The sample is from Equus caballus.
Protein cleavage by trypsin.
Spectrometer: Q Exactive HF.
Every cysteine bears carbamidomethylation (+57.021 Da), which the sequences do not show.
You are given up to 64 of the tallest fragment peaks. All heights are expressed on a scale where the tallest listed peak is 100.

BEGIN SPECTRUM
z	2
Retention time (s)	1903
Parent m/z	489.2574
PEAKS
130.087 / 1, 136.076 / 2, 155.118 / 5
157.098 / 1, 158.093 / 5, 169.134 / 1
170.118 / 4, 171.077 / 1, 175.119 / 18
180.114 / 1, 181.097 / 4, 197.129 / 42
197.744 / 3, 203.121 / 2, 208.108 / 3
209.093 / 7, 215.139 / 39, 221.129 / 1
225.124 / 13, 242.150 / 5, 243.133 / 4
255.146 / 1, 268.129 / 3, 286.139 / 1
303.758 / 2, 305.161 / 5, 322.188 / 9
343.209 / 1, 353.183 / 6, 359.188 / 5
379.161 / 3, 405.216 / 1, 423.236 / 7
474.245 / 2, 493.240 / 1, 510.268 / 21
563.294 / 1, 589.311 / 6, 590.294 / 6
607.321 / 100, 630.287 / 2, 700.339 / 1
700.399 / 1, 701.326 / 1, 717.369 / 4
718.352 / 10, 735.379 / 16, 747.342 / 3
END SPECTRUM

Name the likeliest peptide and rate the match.
1. EIQPSTFR (99%)

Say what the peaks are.
158.09 = y1-NH3, 175.12 = y1, 215.14 = a2, 225.12 = b2-H2O, 242.15 = internal IQ, 243.13 = b2, 268.13 = internal PST-H2O, 286.14 = internal PST, 305.16 = y2-NH3, 322.19 = y2, 353.18 = b3-H2O, 359.19 = y6-H2O++, 423.24 = y3, 493.24 = y4-NH3, 510.27 = y4, 589.31 = y5-H2O, 590.29 = y5-NH3, 607.32 = y5, 717.37 = y6-H2O, 718.35 = y6-NH3, 735.38 = y6